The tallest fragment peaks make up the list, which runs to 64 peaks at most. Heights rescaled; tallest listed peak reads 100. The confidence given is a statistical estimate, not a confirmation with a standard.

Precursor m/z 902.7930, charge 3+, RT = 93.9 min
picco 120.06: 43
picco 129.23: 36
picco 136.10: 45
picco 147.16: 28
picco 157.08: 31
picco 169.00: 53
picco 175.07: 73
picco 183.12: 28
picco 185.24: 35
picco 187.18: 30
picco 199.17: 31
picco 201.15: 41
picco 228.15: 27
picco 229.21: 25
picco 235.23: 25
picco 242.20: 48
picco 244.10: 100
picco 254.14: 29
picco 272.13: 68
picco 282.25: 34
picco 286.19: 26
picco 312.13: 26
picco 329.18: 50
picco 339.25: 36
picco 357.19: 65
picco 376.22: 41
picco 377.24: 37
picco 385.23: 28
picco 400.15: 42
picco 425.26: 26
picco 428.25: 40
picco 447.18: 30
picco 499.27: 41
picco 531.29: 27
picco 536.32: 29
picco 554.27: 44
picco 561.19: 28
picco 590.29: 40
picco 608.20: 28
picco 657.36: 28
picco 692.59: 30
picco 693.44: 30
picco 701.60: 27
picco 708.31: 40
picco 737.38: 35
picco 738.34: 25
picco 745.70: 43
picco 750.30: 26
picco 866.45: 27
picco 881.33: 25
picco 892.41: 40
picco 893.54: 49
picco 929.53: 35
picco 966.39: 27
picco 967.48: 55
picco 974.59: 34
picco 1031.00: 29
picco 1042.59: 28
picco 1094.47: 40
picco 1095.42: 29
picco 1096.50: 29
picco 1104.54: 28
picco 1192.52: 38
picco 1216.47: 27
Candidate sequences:
1) AGDLAAM(ox)LTNLEPHDVLFIDEIHR [very strong, 99%]
Modifications: oxidation on M7
Theoretical neutral mass: 2705.3483 Da
Bonds covered: 14 of 23
Measured neutral mass: 2705.357 Da
Residues the ladder does not order: A1-D3, T9-E12, H14-V16, F18-D20
Assignments:
picco 120.06: 43 = imm. F
picco 129.23: 36 = unassigned
picco 136.10: 45 = unassigned
picco 147.16: 28 = unassigned
picco 157.08: 31 = y1-18
picco 169.00: 53 = unassigned
picco 175.07: 73 = y1
picco 183.12: 28 = unassigned
picco 185.24: 35 = unassigned
picco 187.18: 30 = unassigned
picco 199.17: 31 = unassigned
picco 201.15: 41 = unassigned
picco 228.15: 27 = unassigned
picco 229.21: 25 = unassigned
picco 235.23: 25 = unassigned
picco 242.20: 48 = unassigned
picco 244.10: 100 = b3
picco 254.14: 29 = unassigned
picco 272.13: 68 = unassigned
picco 282.25: 34 = unassigned
picco 286.19: 26 = unassigned
picco 312.13: 26 = y2
picco 329.18: 50 = unassigned
picco 339.25: 36 = unassigned
picco 357.19: 65 = b4
picco 376.22: 41 = unassigned
picco 377.24: 37 = unassigned
picco 385.23: 28 = unassigned
picco 400.15: 42 = unassigned
picco 425.26: 26 = y3
picco 428.25: 40 = b5
picco 447.18: 30 = unassigned
picco 499.27: 41 = b6
picco 531.29: 27 = unassigned
picco 536.32: 29 = y4-18
picco 554.27: 44 = y4
picco 561.19: 28 = unassigned
picco 590.29: 40 = unassigned
picco 608.20: 28 = unassigned
picco 657.36: 28 = b13(2+)
picco 692.59: 30 = unassigned
picco 693.44: 30 = unassigned
picco 701.60: 27 = unassigned
picco 708.31: 40 = unassigned
picco 737.38: 35 = unassigned
picco 738.34: 25 = unassigned
picco 745.70: 43 = unassigned
picco 750.30: 26 = unassigned
picco 866.45: 27 = unassigned
picco 881.33: 25 = unassigned
picco 892.41: 40 = unassigned
picco 893.54: 49 = unassigned
picco 929.53: 35 = y7
picco 966.39: 27 = unassigned
picco 967.48: 55 = unassigned
picco 974.59: 34 = y16(2+)
picco 1031.00: 29 = y17(2+)
picco 1042.59: 28 = y8
picco 1094.47: 40 = unassigned
picco 1095.42: 29 = unassigned
picco 1096.50: 29 = unassigned
picco 1104.54: 28 = y18(2+)
picco 1192.52: 38 = unassigned
picco 1216.47: 27 = b12

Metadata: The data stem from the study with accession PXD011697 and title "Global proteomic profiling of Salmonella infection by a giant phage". The material is from Salmonella phage SPN3US. The study asks whether mass spectrometry can characterise the proteome of the giant Salmonella phage SPN3US during liquid infection of Salmonella Typhimurium. Cultures were infected with phage or mock-infected with buffer and sampled at several time points after infection. Whole-cell proteins were separated by SDS-PAGE and each lane was cut into slices for LC-MS/MS. Sample conditions: material: cells; medium: M9CA medium with glucose. The protein sample was treated with trypsin for digestion. Which instrument? Orbitrap Fusion Lumos. Fragment tolerance: 0.5 m/z.